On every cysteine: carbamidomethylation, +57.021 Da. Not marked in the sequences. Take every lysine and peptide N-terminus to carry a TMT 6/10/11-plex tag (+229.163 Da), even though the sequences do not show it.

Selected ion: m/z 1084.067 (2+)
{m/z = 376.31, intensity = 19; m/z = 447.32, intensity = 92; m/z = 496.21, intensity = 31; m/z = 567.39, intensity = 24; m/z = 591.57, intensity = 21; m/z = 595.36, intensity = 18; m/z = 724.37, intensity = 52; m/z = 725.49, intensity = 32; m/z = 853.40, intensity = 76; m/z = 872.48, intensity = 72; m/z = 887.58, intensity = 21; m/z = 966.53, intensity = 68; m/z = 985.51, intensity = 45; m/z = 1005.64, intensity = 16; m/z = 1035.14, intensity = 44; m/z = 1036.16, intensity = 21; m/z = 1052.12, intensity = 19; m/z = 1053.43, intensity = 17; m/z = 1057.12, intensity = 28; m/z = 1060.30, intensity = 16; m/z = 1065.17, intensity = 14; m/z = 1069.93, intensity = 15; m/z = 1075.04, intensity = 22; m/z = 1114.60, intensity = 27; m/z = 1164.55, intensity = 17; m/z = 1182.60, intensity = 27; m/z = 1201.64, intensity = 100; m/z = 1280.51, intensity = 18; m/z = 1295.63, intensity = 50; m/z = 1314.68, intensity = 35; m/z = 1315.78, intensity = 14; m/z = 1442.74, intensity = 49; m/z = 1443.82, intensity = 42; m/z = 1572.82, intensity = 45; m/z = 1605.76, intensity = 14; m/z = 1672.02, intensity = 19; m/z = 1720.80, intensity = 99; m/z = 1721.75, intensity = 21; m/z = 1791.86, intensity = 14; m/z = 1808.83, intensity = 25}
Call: EHVEEISELFYDAK, 0.99
PTMs: only the fixed ones | Calculated mass: 2166.1250 Da | Matched intensity: 80% | Bonds covered: 13 of 13 | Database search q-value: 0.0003 | Species: Homo sapiens
Matched peaks:
- y(1), 376.31
- y(2), 447.32
- b(2), 496.21
- a(3), 567.39
- b(3), 595.36
- b(4), 724.37
- b(5), 853.40
- y(5), 872.48
- b(13)-H2O++, 887.58
- b(6), 966.53
- y(6), 985.51
- b(7), 1053.43
- prec-H2O++, 1075.04
- y(7), 1114.60
- b(8)-H2O, 1164.55
- b(8), 1182.60
- y(8), 1201.64
- b(9), 1295.63
- y(9), 1314.68
- y(9) isotope, 1315.78
- b(10), 1442.74
- y(11), 1572.82
- b(11), 1605.76
- y(12), 1672.02
- b(12), 1720.80
- b(12) isotope, 1721.75
- b(13), 1791.86
- y(13), 1808.83

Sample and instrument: Species of origin: Homo sapiens. Sample details: fraction: 18. Digestion was done with trypsin. Instrument: Orbitrap Fusion Lumos; fragmentation: CID. Fragments were measured at unit resolution, so match them within 0.5 m/z.